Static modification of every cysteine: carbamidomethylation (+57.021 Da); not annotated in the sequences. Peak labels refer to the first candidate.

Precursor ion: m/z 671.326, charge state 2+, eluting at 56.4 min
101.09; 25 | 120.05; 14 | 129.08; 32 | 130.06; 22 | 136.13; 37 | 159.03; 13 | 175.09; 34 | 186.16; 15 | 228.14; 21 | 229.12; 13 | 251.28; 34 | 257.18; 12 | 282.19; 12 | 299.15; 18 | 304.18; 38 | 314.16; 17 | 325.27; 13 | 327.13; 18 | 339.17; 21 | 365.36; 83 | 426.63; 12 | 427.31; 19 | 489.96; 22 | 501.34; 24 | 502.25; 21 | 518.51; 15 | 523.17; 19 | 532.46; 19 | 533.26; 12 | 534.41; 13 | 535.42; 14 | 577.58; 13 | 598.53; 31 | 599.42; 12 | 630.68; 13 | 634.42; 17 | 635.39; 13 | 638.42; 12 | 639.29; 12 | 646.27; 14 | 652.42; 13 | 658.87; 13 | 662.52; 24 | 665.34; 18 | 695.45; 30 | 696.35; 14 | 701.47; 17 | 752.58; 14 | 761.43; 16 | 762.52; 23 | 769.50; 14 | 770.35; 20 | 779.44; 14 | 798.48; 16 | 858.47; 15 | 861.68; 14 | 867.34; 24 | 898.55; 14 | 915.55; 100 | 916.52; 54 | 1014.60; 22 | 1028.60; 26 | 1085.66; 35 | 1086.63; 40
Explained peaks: [(175.09, "y1 +R"), (304.18, "y2 +E"), (532.46, "y4 +LD"), (695.45, "y5 +Y"), (858.47, "y6 +Y"), (915.55, "y7 +G"), (1028.60, "y8 +L"), (1085.66, "y9 +G"), (129.08, "b2 +GA"), (257.18, "b3 +Q"), (314.16, "b4 +G"), (427.31, "b5 +L"), (598.53, "y10-18^2+"), (101.09, "a2"), (662.52, "prec-18^2+"), (136.13, "Imm-Y"), (696.35, "y5 isotope"), (916.52, "y7 isotope")]
Potential peptides:
  GAQGLGYYLDER (0.99)
Mods: none | Elemental formula: C59H88N16O20 | Monoisotopic mass: 1340.6361 Da | Bonds covered: 9 of 11 | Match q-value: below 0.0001 | Protein match: XPA binding protein 2 family protein (TGME49_305240, A0A125YX83) | Location: 890-901 | Taxon: Toxoplasma gondii

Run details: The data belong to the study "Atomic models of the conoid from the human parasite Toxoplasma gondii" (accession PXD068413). Biological source: Toxoplasma gondii. Peptides were produced with trypsin as the protease. Spectra were acquired on Orbitrap Eclipse. Low-resolution MS/MS; allow 0.5 m/z on fragment masses.